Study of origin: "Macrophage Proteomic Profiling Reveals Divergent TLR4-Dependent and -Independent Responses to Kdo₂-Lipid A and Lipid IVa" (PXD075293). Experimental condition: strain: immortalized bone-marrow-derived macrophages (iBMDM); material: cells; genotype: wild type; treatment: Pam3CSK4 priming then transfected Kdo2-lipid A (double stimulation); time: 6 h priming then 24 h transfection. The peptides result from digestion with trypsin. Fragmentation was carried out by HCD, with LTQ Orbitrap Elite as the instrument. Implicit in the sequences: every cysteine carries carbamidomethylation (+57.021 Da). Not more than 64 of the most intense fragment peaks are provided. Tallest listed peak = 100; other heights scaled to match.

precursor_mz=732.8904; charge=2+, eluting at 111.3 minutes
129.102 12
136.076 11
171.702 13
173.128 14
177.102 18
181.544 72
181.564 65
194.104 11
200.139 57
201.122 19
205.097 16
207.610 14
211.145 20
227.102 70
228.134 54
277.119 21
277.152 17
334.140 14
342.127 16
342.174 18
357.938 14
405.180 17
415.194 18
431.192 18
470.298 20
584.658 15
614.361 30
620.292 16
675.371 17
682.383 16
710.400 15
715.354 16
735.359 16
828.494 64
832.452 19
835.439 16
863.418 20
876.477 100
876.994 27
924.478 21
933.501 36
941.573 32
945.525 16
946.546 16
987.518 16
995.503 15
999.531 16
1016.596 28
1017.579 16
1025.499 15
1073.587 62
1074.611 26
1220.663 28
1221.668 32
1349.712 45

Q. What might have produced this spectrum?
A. KEIVTNFLAGFEP
How sure: 99%

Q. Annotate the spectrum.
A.
mz,ion
227.102,y2-H2O+
334.140,internal GFE
431.192,y4-H2O+
470.298,b4+
675.371,b12++
832.452,b7+
945.525,b8+
999.531,b9-NH3+
1016.596,b9+
1073.587,b10+
1220.663,b11+
1221.668,b11+ iso1
1349.712,b12+

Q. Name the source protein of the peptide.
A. ATP synthase F(1) complex subunit alpha, mitochondrial (Atp5f1a, Q03265), residues 541 to 553.

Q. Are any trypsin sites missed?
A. Missed cleavage count: 1; located after K1.

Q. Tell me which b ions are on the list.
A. b4, b7, b8, b9, b10, b11 and b12.